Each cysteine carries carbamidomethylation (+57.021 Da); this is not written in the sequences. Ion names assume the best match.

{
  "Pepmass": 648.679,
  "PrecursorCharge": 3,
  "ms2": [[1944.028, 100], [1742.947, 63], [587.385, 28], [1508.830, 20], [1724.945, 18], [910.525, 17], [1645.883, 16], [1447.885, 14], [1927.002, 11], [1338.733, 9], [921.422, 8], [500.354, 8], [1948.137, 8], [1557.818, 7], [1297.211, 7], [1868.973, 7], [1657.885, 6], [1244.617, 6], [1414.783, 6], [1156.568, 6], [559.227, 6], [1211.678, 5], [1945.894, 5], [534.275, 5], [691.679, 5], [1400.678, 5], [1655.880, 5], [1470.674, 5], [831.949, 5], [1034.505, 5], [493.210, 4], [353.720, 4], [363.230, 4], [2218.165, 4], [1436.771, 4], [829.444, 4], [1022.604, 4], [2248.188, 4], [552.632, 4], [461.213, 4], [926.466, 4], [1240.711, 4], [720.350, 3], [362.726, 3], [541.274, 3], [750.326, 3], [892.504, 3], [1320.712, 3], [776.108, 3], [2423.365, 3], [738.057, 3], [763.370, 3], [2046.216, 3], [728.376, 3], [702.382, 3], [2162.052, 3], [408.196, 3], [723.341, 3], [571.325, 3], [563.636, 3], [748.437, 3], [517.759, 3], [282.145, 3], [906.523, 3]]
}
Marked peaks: 500.35: y4, 587.39: y5, 362.73: y6 2+, 910.53: y7, 1338.73: y10, 1508.83: y12, 1645.88: y13, 1742.95: y14, 493.21: b5, 921.42: b8, 461.21: b8 2+, 1034.51: b9, 517.76: b9 2+, 353.72: y6-H2O 2+, 892.50: y7-H2O, 1320.71: y10-H2O, 1724.95: y14-H2O, 1944.03: precursor
Suggested sequence: SNPHGIEWLWHSIVIR
Probability correct: 99%
From protein: Plakophilin-2 (Pkp2, Q9CQ73) | Taxon: Mus musculus | Neutral mass: 1943.015 Da | Order taken from the database: S1-N2, E7-W8, I13-R16

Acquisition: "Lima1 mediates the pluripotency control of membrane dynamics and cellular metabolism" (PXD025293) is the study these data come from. Source organism: Mus musculus. Sample details: treatment: proximity-dependent biotinylation of Lima1 interactors; extract: anti-biotin antibody enrichment of biotinylated peptides. Cleaved with trypsin. The spectra were recorded on timsTOF Pro. Charge deconvolution was applied to those fragments whose charge was readable.